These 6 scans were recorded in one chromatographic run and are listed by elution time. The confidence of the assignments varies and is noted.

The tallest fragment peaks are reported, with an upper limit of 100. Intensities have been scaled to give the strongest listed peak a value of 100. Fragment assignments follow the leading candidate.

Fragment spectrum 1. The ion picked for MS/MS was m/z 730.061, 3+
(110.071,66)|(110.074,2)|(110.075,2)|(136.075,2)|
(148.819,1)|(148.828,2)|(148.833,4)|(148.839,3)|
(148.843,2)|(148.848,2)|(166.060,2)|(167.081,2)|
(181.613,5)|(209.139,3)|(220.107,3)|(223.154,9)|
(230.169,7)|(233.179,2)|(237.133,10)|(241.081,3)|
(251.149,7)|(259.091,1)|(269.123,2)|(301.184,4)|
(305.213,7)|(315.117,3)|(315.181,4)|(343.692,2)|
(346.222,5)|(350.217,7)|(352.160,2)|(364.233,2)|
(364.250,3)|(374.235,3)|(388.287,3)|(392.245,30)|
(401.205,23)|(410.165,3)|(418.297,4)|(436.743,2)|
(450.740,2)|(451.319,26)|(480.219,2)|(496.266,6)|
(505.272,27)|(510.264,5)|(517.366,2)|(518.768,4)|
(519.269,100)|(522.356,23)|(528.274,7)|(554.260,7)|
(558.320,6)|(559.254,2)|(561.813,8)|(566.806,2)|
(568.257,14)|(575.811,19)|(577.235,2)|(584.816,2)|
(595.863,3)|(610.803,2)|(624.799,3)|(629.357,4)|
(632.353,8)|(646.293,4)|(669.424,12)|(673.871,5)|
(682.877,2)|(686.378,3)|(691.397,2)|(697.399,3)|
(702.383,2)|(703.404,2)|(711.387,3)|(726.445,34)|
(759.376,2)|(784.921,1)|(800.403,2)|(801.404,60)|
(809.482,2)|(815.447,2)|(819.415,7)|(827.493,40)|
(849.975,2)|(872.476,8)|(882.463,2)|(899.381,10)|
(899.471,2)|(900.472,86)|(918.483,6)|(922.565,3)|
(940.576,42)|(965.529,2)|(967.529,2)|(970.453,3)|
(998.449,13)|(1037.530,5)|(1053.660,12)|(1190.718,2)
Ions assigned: y1 +K(tmtpro) = 451.319, y2 +A = 522.356, y3 +F = 669.424, y4 +G = 726.445, y5 +T = 827.493, y6 +L = 940.576, y7 +I = 1053.660, y8 +H = 1190.718, y8++ = 595.863, b1 +(tmtpro)-S = 392.245, b6 = 899.381, b7 +V = 998.449, b8++ +H = 568.257, b9++ +I = 624.799, y5-H2O = 809.482, y6-H2O = 922.565, y14-H3PO4++ = 849.975, b3-H3PO4 = 558.320, b4-H3PO4 = 629.357, b5-H3PO4 = 686.378, b6-H3PO4 = 801.404, b7-H3PO4 = 900.472, b8-H3PO4 = 1037.530, b8-H3PO4++ = 519.269, b8-H2O++ = 559.254, b9-H3PO4++ = 575.811, b10-H3PO4++ = 632.353, b11-H3PO4++ = 682.877, b12-H3PO4++ = 711.387, b13-H3PO4++ = 784.921, a1 = 364.250, a7 = 970.453, precursor-H3PO4+++ = 697.399, internal VH-CO = 209.139, internal HI-CO = 223.154, internal VH = 237.133, internal HI = 251.149, internal VHI = 350.217, internal DVH = 352.160, internal HIL = 364.233, Imm-H = 110.071, tag ion = 305.213
Top hit: (tmtpro)-SPS(ph)AGDVHILTGFAK(tmtpro), probability 95%; alternatively (tmtpro)-S(ph)PSAGDVHILTGFAK(tmtpro), probability 5%
Same sequence; the site is what is uncertain.
Elemental formula: C83[13C]14H157N20[15N]4O30P
Share of listed intensity explained: 75%
Backbone bonds with an ion: 10 of 14

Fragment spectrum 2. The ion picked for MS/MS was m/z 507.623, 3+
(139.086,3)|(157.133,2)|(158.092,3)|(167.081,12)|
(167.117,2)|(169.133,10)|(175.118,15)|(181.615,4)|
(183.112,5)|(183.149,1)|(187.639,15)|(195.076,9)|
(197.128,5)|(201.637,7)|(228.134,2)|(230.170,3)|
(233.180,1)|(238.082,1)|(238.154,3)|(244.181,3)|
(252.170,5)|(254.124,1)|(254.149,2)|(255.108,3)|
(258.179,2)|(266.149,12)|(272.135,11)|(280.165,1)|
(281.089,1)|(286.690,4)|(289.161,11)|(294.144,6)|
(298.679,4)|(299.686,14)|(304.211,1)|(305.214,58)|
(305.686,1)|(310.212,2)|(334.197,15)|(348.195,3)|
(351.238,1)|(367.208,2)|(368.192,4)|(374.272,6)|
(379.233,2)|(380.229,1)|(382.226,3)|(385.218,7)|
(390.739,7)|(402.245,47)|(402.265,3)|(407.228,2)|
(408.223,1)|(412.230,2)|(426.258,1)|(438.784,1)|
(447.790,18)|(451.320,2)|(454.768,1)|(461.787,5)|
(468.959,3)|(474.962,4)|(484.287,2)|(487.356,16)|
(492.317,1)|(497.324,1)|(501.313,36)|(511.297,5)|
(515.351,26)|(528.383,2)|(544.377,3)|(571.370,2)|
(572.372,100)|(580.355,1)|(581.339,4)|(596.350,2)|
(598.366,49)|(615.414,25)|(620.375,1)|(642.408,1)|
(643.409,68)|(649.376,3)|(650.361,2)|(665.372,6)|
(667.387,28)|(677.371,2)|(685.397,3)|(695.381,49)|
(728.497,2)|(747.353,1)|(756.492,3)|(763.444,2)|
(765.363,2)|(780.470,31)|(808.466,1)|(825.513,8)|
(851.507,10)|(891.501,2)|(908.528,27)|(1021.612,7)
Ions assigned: y1 +R = 175.118, y2 +N = 289.161, y3 +L = 402.245, y4 +V = 501.313, y5 +P = 598.366, y5++ = 299.686, y6 +S(ph) = 765.363, b1 +(tmtpro)-P = 402.265, b2 +L = 515.351, b3 +G = 572.372, b4 +A = 643.409, b5 +I = 756.492, y1-NH3 = 158.092, y2-NH3 = 272.135, y3-NH3 = 385.218, y4-NH3 = 484.287, y5-NH3 = 581.339, y6-H3PO4 = 667.387, y6-H2O = 747.353, y6-H3PO4++ = 334.197, y7-H3PO4 = 780.470, y7-H3PO4++ = 390.739, y8-H3PO4 = 851.507, y8-H3PO4++ = 426.258, y9-H3PO4 = 908.528, y9-H3PO4++ = 454.768, y10-H3PO4 = 1021.612, b6-H3PO4 = 825.513, a1 = 374.272, a2 = 487.356, a3 = 544.377, a4 = 615.414, a5 = 728.497, precursor-H3PO4+++ = 474.962, internal PV-CO = 169.133, internal PV = 197.128, internal LN = 228.134, internal IS(ph) = 281.089, internal PVL = 310.212, tag ion = 305.214
Top hit: (tmtpro)-PLGAIS(ph)PVLNR, probability 99%
Elemental formula: C59[13C]7H115N16[15N]2O20P
Share of listed intensity explained: 73%
Backbone bonds with an ion: 10 of 10

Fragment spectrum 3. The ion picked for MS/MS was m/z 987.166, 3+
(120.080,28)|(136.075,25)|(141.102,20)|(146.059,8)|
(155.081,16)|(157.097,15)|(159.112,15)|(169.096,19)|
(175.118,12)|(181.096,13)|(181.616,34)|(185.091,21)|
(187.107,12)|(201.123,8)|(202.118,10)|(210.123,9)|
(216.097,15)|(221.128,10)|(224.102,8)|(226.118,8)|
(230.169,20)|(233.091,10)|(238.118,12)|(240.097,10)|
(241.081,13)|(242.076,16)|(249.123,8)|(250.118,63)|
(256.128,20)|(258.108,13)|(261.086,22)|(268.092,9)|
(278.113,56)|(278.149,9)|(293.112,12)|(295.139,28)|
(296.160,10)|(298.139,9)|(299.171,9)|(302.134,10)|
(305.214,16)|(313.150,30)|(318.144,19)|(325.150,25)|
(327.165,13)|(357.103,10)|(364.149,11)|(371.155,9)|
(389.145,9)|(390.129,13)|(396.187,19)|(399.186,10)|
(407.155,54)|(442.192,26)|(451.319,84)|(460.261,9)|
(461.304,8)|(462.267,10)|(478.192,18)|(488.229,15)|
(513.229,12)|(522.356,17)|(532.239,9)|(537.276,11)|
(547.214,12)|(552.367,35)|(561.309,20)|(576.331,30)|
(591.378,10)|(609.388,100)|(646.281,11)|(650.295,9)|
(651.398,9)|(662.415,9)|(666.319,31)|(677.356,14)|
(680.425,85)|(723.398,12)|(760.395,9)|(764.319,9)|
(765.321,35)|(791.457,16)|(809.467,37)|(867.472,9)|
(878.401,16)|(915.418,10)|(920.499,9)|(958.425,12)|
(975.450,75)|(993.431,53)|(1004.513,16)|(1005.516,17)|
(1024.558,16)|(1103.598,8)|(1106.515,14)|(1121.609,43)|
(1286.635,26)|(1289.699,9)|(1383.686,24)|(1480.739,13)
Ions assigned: y1 +K(tmtpro) = 451.319, y2 +T = 552.367, y3 +G = 609.388, y4 +A = 680.425, y5 +E = 809.467, y7 +SQ = 1024.558, y8 +P = 1121.609, y8++ = 561.309, y10 +PA = 1289.699, b2 +NY = 278.113, b3 +E = 407.155, b4 +A = 478.192, y3-H2O = 591.378, y4-H2O = 662.415, y5-H2O = 791.457, y6-NH3 = 920.499, y6-H2O++ = 460.261, y8-H2O = 1103.598, b2-NH3 = 261.086, b3-H2O = 389.145, b3-NH3 = 390.129, b5-H2O = 547.214, b6-H2O = 646.281, a2 = 250.118, internal PA-CO = 141.102, internal GP = 155.081, internal PS-CO = 157.097, internal SV-CO = 159.112, internal PA = 169.096, internal PS = 185.091, internal SV = 187.107, internal SL = 201.123, internal SQ = 216.097, internal TF-CO = 221.128, internal GPA = 226.118, internal TGP-H2O = 238.118, internal QE-H2O = 240.097, internal TF = 249.123, internal TGP = 256.128, internal QE = 258.108, internal YE = 293.112, internal PSQ-H2O = 295.139, internal SVD = 302.134, internal PSQ = 313.150, internal TGPA = 327.165, internal YEA = 364.149, internal PSQE = 442.192, internal PSQEA = 513.229, Imm-F = 120.080, Imm-Y = 136.075, tag ion = 305.214
Top hit: NYEASVDSLTFSVVTGPAPSQEAGTK(tmtpro), probability 90%
Elemental formula: C123[13C]7H204N30[15N]2O46
Share of listed intensity explained: 60%
Backbone bonds with an ion: 11 of 25

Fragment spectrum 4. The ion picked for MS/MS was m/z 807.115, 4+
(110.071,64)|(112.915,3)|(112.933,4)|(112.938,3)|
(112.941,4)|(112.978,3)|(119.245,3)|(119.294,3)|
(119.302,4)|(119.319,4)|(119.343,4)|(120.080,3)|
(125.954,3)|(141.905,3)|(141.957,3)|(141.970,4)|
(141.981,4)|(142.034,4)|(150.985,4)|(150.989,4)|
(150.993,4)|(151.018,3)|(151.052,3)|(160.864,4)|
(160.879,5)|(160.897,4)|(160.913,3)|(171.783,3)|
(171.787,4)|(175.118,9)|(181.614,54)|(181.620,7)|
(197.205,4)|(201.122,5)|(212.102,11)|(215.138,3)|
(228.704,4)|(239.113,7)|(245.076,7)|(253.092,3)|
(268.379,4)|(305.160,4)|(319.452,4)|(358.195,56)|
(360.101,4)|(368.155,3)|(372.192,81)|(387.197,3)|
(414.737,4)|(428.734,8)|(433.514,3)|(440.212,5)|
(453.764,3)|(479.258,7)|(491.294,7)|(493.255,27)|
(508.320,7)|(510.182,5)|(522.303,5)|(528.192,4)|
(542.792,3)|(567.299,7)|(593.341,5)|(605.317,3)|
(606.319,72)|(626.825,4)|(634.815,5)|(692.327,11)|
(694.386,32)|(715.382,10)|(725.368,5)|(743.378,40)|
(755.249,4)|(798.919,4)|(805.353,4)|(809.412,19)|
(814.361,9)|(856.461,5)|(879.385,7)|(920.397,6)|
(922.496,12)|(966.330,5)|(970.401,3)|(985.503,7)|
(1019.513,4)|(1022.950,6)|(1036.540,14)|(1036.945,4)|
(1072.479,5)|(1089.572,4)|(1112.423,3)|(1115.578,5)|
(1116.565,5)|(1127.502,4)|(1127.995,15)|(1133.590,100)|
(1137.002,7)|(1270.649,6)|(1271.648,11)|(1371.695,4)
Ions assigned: y1 +R = 175.118, y4 +SLF = 522.303, y5 +A = 593.341, y6 +T = 694.386, y7 +D = 809.412, y8 +I = 922.496, y9 +N = 1036.540, y10 +P = 1133.590, y10++ = 567.299, y11 +H = 1270.649, y12 +T = 1371.695, b1 +(tmtpro)-W = 491.294, b2 +D = 606.319, b3 +H = 743.378, b3++ = 372.192, b4 +I = 856.461, b4++ = 428.734, b5 +E = 985.503, b5++ = 493.255, b6++ +V = 542.792, y2-NH3 = 305.160, y9-NH3 = 1019.513, y10-H2O = 1115.578, y10-NH3 = 1116.565, y11-H2O++ = 626.825, b3-H2O = 725.368, b8-H3PO4++ = 634.815, b9-H3PO4++ = 692.327, b11-H3PO4++ = 814.361, a3 = 715.382, internal SL = 201.122, internal PN = 212.102, internal TH = 239.113, internal DE = 245.076, internal DH = 253.092, internal DDE = 360.101, internal ETH = 368.155, internal PNID = 440.212, internal HIEV = 479.258, Imm-H = 110.071, Imm-F = 120.080
Top hit: (tmtpro)-WDHIEVS(ph)DDEDETHPNIDTASLFR, probability 99%
Elemental formula: C130[13C]7H203N34[15N]2O52P
Share of listed intensity explained: 64%
Backbone bonds with an ion: 16 of 23
Cleavage: one end was not made by the enzyme

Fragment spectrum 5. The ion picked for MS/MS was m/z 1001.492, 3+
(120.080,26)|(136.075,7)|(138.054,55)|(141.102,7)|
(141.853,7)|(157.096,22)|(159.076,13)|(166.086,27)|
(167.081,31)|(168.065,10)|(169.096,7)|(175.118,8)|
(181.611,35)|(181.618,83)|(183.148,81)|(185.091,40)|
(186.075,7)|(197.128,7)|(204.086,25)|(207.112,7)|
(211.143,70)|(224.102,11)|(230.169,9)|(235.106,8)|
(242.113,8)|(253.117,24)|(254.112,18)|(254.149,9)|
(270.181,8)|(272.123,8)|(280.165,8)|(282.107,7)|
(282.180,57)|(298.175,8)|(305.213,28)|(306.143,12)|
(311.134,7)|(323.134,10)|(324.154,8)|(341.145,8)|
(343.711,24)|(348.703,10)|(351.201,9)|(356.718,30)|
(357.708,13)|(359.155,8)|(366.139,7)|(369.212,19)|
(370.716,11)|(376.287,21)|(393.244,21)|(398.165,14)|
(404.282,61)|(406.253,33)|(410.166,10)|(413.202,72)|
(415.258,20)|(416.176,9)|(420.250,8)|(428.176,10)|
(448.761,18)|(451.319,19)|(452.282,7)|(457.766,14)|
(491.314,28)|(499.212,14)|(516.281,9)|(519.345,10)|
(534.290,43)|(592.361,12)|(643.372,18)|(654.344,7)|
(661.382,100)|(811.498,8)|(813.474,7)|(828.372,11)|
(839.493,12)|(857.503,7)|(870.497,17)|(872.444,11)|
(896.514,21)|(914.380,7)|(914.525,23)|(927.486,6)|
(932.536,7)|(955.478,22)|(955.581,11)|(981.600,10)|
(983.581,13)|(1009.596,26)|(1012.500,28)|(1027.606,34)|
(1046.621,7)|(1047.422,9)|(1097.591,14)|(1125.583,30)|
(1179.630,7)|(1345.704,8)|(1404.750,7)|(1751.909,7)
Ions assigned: y1 +F = 166.086, y2 +S = 253.117, y3 +A = 324.154, y5 +PL = 534.290, b1 +(tmtpro)-V = 404.282, b2 +S = 491.314, b3 +T = 592.361, b6 +S(ph)PV = 955.478, b7 +G = 1012.500, b8 +L = 1125.583, y2-H2O = 235.106, y3-H2O = 306.143, y5-H2O = 516.281, b4-H3PO4 = 661.382, b6-H3PO4 = 857.503, b7-H3PO4 = 914.525, b8-H3PO4 = 1027.606, b11-H2O = 1404.750, a1 = 376.287, a6 = 927.486, a8 = 1097.591, internal PSG-H2O = 224.102, internal PSG = 242.113, internal SSP-H2O = 254.112, internal PVG = 254.149, internal VGL = 270.181, internal SSP = 272.123, internal LPS-H2O = 280.165, internal APL = 282.180, internal LPS = 298.175, internal SSPS = 359.155, internal SAPL = 369.212, internal PSID = 413.202, internal PSGSS = 416.176, Imm-F = 120.080, tag ion = 305.213
Top hit: (tmtpro)-VSTS(ph)PVGLPSIDPSGSSPSSSSAPLASF, probability 90%
Elemental formula: C121[13C]7H206N29[15N]2O49P
Share of listed intensity explained: 43%
Backbone bonds with an ion: 10 of 27
Cleavage: one end was not made by the enzyme

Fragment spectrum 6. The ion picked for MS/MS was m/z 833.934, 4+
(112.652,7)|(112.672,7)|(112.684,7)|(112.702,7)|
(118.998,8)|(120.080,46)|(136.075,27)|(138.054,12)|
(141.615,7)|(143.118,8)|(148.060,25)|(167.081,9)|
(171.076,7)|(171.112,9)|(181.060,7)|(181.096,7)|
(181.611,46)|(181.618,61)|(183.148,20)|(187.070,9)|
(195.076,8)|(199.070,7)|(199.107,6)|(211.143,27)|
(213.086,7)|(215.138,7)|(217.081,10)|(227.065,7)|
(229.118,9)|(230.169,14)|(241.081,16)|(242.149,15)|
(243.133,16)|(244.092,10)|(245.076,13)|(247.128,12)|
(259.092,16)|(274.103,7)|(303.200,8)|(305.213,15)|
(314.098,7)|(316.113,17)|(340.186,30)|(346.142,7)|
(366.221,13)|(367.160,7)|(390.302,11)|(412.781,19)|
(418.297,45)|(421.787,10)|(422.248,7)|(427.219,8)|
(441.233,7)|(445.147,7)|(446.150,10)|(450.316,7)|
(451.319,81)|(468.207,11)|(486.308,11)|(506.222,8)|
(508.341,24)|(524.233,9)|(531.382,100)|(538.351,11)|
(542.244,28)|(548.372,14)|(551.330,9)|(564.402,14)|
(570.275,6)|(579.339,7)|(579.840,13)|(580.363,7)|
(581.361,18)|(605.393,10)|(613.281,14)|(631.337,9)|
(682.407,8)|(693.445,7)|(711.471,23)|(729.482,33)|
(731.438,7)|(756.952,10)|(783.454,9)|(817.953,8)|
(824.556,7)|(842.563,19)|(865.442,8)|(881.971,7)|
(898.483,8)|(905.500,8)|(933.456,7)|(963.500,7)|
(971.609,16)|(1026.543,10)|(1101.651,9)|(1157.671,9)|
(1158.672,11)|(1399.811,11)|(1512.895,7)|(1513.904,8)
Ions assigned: y1 +E = 148.060, y2 +V = 247.128, b1 +(tmtpro)-I = 418.297, b2 +I = 531.382, b4 +PT = 729.482, b5 +L = 842.563, b6 +E = 971.609, b8 +EG = 1157.671, y2-H2O = 229.118, b4-H2O = 711.471, b5-H2O = 824.556, a1 = 390.302, internal SDA = 274.103, internal EEG = 316.113, internal PLE = 340.186, internal PLES = 427.219, internal PTLE = 441.233, internal PLESD = 542.244, internal PTLEE = 570.275, internal PLESDA = 613.281, tag ion = 305.213, b8 13C = 1158.672
Top hit: (tmtpro)-IIPTLEEGLQLPS(ph)PTATSQLPLESDAVE, probability 40%; alternatively (tmtpro)-IIPTLEEGLQLPSPTATSQLPLES(ph)DAVE, probability 25%; alternatively (tmtpro)-IIPTLEEGLQLPSPTATS(ph)QLPLESDAVE, probability 10%; alternatively (tmtpro)-IIPTLEEGLQLPSPTAT(ph)SQLPLESDAVE, probability 5%; alternatively something else, probability 20%
Same sequence; the site is what is uncertain.

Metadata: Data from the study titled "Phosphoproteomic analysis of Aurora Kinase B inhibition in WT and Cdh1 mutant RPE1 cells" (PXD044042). The biological source of the sample is Homo sapiens. Sample details: strain: RPE1; material: cells; tmt mix: wild type and Cdh1 mutant, barasertib and untreated. The protein sample was treated with trypsin for digestion. Precursors were fragmented using HCD; instrument: Orbitrap Eclipse.